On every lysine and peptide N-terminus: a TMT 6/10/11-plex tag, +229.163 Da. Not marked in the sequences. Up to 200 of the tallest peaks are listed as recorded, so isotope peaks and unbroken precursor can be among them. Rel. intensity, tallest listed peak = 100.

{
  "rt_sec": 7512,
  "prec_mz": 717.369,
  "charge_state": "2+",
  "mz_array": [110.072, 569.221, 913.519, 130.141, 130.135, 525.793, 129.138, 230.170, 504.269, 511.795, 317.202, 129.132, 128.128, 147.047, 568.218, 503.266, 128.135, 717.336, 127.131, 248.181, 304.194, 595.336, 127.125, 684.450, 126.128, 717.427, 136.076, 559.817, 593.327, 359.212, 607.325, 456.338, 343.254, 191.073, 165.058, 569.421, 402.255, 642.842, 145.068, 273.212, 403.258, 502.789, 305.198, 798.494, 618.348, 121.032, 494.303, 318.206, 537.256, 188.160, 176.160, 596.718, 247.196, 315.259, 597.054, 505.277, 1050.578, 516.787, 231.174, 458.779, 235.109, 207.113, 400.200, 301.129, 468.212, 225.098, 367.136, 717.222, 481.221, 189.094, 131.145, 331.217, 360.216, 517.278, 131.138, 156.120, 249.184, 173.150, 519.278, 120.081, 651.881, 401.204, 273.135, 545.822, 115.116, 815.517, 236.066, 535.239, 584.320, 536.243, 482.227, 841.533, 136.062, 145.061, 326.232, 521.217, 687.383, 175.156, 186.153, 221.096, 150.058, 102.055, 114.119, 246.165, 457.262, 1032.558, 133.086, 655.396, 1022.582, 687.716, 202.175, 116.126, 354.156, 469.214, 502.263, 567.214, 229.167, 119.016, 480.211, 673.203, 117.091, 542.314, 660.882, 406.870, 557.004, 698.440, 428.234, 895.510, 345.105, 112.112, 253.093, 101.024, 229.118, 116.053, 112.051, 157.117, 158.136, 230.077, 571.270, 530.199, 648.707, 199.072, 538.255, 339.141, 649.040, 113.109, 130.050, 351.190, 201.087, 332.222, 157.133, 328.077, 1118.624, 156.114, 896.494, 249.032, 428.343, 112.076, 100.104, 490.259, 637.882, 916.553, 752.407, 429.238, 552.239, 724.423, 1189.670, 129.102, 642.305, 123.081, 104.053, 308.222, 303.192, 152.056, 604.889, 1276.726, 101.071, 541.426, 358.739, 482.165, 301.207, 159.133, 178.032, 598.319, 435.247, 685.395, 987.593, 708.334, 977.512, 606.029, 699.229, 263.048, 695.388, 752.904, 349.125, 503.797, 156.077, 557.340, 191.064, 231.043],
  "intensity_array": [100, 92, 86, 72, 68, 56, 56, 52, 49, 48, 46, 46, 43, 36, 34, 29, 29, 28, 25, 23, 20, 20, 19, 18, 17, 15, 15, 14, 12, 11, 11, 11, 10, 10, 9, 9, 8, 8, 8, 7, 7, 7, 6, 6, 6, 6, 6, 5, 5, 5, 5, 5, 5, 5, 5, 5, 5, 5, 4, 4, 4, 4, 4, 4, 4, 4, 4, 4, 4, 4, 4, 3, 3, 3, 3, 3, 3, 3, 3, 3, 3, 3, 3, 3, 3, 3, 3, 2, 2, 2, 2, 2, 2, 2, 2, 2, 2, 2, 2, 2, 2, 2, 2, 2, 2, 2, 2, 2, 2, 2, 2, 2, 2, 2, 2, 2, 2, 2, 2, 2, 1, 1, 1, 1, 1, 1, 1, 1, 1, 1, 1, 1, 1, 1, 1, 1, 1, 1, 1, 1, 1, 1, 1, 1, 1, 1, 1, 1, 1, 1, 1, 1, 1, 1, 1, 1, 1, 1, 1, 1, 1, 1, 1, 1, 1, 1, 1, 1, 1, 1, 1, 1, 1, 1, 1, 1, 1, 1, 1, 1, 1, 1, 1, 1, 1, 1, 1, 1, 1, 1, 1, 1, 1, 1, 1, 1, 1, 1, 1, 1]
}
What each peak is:
150.058  y1+
221.096  y2+
521.217  y4+
343.254  b1+
456.338  b2+
569.421  b3+
684.450  b4+
798.494  b5+
913.519  b6+
1050.578  b7+
525.793  b7++
607.325  b8++
642.842  b9++
367.136  y6-NH3++
895.510  b6-H2O+
896.494  b6-NH3+
516.787  b7-H2O++
517.278  b7-NH3++
598.319  b8-H2O++
315.259  a1+
428.343  a2+
541.426  a3+
1022.582  a7+
345.105  internal DND
482.165  internal DNDH
530.199  internal NDHY
104.053  imm(M)
110.072  imm(H)
136.076  imm(Y)
230.170  cleaved tag
126.128  reporter ion
127.125  reporter ion
127.131  reporter ion
128.128  reporter ion
128.135  reporter ion
129.132  reporter ion
129.138  reporter ion
130.135  reporter ion
130.141  reporter ion
131.138  reporter ion
131.145  reporter ion
231.174  cleaved tag 13C
What it could be:
1) ILLDNDHYAM	99%
PTMs: only the fixed ones
Formula: C61[13C]4H101N14[15N]O19S
Monoisotopic mass: 1432.7223 Da
Bonds covered: 9 of 9
Measured neutral mass: 1432.723 Da
Residues whose order the peaks leave open: none

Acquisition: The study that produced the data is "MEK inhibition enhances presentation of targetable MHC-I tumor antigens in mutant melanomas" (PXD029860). Sampled organism(s): Homo sapiens. Sample conditions: strain: SK-MEL-5; material: melanoma cells. Digestion enzyme: trypsin. Acquisition details: instrument Orbitrap Exploris 480, fragmentation HCD.